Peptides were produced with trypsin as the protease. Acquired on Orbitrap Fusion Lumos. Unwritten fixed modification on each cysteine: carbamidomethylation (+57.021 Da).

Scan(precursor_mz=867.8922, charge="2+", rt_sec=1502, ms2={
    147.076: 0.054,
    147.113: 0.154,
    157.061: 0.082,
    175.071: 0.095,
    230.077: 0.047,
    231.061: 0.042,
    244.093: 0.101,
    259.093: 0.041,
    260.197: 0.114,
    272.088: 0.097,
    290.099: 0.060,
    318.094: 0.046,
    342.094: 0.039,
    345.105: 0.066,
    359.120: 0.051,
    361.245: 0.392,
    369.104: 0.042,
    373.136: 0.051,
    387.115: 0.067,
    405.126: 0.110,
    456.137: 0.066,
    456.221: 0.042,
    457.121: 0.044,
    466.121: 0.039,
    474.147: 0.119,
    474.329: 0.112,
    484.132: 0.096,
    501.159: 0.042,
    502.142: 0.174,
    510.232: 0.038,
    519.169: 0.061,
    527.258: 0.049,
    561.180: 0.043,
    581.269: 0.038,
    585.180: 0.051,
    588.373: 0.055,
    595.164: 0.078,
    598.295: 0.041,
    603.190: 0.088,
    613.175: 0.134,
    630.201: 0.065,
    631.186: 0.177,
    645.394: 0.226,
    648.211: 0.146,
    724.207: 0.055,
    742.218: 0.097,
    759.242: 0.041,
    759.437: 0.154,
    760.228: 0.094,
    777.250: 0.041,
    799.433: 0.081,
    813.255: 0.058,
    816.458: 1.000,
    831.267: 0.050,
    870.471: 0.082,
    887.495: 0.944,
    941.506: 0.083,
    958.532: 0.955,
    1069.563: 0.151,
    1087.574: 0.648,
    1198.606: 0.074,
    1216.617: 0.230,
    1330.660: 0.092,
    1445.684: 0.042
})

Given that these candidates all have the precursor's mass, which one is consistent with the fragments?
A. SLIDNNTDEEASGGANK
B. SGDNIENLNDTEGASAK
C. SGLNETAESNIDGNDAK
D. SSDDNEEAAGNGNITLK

SSDDNEEAAGNGNITLK, choice D. Matched b and y ions: 1 for A, 1 for B, 1 for C and 20 for D.

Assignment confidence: 0.99
Annotated peaks: a_2 at 147.076, y_1 at 147.113, b_2-18 at 157.061, b_2 at 175.071, internal DN at 230.077, internal DD at 231.061, internal NE at 244.093, internal EE at 259.093, y_2 at 260.197, b_3-18 at 272.088, b_3 at 290.099, internal SDD at 318.094, internal DDN at 345.105, internal DNE at 359.120, y_3 at 361.245, internal NEE at 373.136, b_4-18 at 387.115, b_4 at 405.126, internal DDNE at 474.147, y_4 at 474.329, b_5-18 at 501.159, b_5-17 at 502.142, b_5 at 519.169, y_5 at 588.373, b_6-18 at 630.201, b_6-17 at 631.186, y_6 at 645.394, b_6 at 648.211, b_7-18 at 759.242, y_7 at 759.437, b_7-17 at 760.228, b_7 at 777.250, y_8-17 at 799.433, y_8 at 816.458, b_8-17 at 831.267, y_9-17 at 870.471, y_9 at 887.495, y_10-17 at 941.506, y_10 at 958.532, y_11-18 at 1069.563, y_11 at 1087.574, y_12-18 at 1198.606, y_12 at 1216.617, y_13 at 1330.660, y_14 at 1445.684